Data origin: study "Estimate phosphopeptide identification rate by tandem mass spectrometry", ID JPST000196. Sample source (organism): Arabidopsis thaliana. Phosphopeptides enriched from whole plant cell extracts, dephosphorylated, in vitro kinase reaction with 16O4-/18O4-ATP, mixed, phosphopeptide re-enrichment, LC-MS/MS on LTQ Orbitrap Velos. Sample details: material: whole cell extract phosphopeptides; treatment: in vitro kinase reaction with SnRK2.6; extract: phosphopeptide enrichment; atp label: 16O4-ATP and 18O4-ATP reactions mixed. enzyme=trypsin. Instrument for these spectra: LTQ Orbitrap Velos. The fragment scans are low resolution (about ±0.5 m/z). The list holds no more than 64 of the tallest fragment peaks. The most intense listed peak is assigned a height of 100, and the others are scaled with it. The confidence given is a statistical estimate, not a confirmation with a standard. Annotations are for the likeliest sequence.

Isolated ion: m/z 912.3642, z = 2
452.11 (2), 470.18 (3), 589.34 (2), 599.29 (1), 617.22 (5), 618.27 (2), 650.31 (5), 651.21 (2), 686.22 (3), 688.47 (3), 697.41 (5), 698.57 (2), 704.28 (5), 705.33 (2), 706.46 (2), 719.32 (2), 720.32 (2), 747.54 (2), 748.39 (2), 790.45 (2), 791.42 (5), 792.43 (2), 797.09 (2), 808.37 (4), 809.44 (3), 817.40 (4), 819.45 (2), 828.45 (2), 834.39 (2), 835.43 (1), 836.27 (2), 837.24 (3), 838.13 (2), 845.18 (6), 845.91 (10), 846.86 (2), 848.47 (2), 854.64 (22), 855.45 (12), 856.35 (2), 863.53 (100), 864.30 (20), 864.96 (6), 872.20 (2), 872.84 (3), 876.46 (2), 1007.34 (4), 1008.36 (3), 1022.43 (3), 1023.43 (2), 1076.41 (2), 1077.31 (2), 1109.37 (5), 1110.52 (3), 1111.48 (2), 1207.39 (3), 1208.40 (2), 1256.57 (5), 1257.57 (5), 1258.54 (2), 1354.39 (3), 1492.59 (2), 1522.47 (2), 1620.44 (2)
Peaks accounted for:
y_6	650.31
y_7	817.40
y_11	1207.39
b_5	470.18
b_6	617.22
b_7	704.28
b_10	1007.34
b_14	1492.59
b_15	1620.44
y_7-H3PO4	719.32
y_8-H3PO4	834.39
y_10-H3PO4	1022.43
y_11-H3PO4	1109.37
y_12-H3PO4	1256.57
y_13-H3PO4++	697.41
b_5-H2O	452.11
b_7-H2O	686.22
b_11-H3PO4	1076.41
b_16-H3PO4++	790.45
a_6	589.34
prec-H3PO4++	863.53
b_6 M+1	618.27
y_6 M+1	651.21
b_7 M+1	705.33
y_8-H3PO4 M+1	835.43
b_10 M+1	1008.36
y_10-H3PO4 M+1	1023.43
y_11-H3PO4 M+1	1110.52
y_11 M+1	1208.40
y_12-H3PO4 M+1	1257.57
Peptide: SGSTHFSSTDS[Phospho]GNFQGK (95%)
Elemental formula: C72H107N22O32P
Precursor error: -1.1 ppm
Bonds covered: 7 of 16
Measured neutral mass: 1822.714 Da
Order not shown by the fragments: S1-H5, S8-D10, G12-F14, G16-K17